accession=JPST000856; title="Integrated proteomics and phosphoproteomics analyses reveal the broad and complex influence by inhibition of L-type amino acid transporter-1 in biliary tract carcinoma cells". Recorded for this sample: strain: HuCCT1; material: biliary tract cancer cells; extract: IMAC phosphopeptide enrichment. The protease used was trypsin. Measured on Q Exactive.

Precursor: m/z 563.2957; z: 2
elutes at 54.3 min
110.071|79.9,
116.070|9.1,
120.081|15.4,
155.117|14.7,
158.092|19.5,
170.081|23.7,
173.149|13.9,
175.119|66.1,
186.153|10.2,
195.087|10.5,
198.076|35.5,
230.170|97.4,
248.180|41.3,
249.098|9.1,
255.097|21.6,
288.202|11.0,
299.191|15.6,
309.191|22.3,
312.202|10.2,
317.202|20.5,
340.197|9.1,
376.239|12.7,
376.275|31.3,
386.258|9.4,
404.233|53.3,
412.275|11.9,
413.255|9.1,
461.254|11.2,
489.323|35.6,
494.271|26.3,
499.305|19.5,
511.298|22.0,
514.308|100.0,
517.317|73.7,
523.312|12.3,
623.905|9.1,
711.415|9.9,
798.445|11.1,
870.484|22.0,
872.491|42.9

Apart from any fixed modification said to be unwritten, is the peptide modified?
Yes, the peptide is modified: a TMT 6/10/11-plex tag on the N-terminus and phosphorylation on S6.

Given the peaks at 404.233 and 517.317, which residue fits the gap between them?
The step is 113.084; leucine or isoleucine (L/I) has residue mass 113.084 and matches it.

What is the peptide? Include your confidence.
#1 (tmt)-SSLPGS(ph)LR, probability 99%

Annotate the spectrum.
y1-NH3	158.092
y1	175.119
cleaved tag	230.170
y2	288.202
b1	317.202
a2	376.239
b2	404.233
a3	489.323
b3-H2O	499.305
y5-H3PO4	511.298
precursor-H3PO4 2+	514.308
b3	517.317
y7-H3PO4	711.415

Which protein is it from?
Uncharacterized protein C6orf132 (C6orf132, Q5T0Z8), residues 862 to 869.